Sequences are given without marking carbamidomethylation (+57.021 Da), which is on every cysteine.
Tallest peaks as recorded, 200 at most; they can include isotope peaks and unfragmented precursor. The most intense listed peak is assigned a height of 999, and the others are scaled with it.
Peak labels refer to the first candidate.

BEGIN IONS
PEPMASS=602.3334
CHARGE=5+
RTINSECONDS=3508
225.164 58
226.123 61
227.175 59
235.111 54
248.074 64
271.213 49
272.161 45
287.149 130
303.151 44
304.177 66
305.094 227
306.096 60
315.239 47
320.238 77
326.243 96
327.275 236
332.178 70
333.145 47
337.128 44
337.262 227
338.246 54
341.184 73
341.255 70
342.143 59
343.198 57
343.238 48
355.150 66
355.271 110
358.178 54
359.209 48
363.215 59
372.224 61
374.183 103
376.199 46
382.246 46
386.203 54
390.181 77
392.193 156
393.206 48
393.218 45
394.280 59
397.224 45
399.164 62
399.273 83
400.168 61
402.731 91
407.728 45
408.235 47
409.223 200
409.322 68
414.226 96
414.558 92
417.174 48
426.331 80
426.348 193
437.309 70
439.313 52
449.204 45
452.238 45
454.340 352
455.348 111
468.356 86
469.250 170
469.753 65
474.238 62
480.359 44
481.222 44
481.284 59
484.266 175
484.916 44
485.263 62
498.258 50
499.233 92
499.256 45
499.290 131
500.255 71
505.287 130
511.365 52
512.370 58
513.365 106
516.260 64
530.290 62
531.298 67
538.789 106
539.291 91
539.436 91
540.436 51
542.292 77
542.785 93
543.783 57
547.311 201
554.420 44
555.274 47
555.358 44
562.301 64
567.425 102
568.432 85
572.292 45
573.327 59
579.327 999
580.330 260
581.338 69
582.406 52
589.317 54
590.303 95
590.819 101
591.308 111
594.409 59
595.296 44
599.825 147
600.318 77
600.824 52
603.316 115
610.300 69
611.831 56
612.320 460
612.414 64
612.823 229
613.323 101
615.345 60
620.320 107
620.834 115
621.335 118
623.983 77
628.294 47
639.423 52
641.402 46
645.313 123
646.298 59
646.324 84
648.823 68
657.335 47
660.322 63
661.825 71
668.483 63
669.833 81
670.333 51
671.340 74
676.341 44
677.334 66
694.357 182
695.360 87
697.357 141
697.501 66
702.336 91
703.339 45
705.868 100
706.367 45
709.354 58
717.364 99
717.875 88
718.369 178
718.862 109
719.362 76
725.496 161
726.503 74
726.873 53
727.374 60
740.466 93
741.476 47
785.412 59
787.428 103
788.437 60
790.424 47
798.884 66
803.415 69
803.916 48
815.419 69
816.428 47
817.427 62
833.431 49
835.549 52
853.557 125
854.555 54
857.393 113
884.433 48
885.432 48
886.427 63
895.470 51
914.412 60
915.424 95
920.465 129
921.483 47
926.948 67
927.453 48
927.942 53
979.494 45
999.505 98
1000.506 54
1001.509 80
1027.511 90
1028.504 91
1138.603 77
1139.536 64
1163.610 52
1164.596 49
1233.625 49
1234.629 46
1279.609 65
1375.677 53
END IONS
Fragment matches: 579.33 (y5), 612.32 (y10-NH3++), 454.34 (b4), 580.33 (y5 isotope), 327.28 (a3), 612.82 (y10-NH3++ isotope), 305.09 (int SCG), 337.26 (b3-H2O), 547.31 (int FRSR), 409.22 (y3), 426.35 (a4), 694.36 (y6), 718.37 (y12-NH3++), 469.25 (y8++), 725.50 (b7), 392.19 (y3-NH3), 505.29 (y4-NH3), 920.47 (y8-NH3), 853.56 (b9), 621.34 (y10++ isotope), 620.83 (y10++), 355.27 (b3), 538.79 (y9-NH3++), 567.43 (b5), 613.32 (y10-NH3++ 2nd isotope), 326.24 (int IIV), 414.23 (y10+++), 414.56 (y10+++ isotope), 539.29 (y9-NH3++ isotope), 1028.50 (y18++), 717.88 (y12-H2O++), 695.36 (y6 isotope), 669.83 (y11-NH3++), 623.98 (y16+++), 726.50 (b7 isotope), 437.31 (b4-NH3), 803.42 (y14-NH3++), 581.34 (y5 2nd isotope), 926.95 (y16-NH3++), 304.18 (int FR), 697.50 (a7), 677.33 (y6-NH3), 469.75 (y8++ isotope), 516.26 (int PDFR), 562.30 (y5-NH3), 668.48 (b6), 306.10 (int SCG isotope), 727.37 (y12++ isotope), 227.18 (int II), 225.16 (b2-NH3), 343.20 (int LTGA), 611.83 (y10-H2O++), 235.11 (int YA), 338.25 (b3-NH3), 854.56 (b9 isotope), 726.87 (y12++), 835.55 (b9-H2O), 670.33 (y11-NH3++ isotope), 833.43 (y7-NH3), 803.92 (y14-NH3++ isotope), 927.45 (y16-NH3++ isotope), 272.16 (int LTG), 449.20 (int DGIY), 484.92 (y12+++), 676.34 (y6-H2O)
Peptide: KIIVLTGAGVSVSCGIPDFRSRDGIYAR 90%
Calculated monoisotopic mass: 3006.6073 Da | Mass error: +7.7 ppm | Intensity explained: 47% | Bonds covered: 14 of 27 | Protein: NAD-dependent protein deacetylase sirtuin-1 (SIRT1, Q96EB6) | Precursor neutral mass: 3006.631 Da

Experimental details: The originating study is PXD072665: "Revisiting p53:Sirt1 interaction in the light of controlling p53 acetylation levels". The sample analysed here came from Homo sapiens. The study examines how the deacetylase Sirt1 binds and deacetylates the tumor suppressor p53, using recombinant proteins expressed in E. coli. Acetylated and non-acetylated p53 variants (monomeric, dimeric, tetrameric) were incubated with Sirt1 and analysed by native MS, time-resolved deacetylation LC-MS and DSBU cross-linking MS. Recorded for this sample: material: recombinant Sirt1; treatment: DSBU cross-linking; extract: AspN and trypsin digest. For digestion, trypsin was used.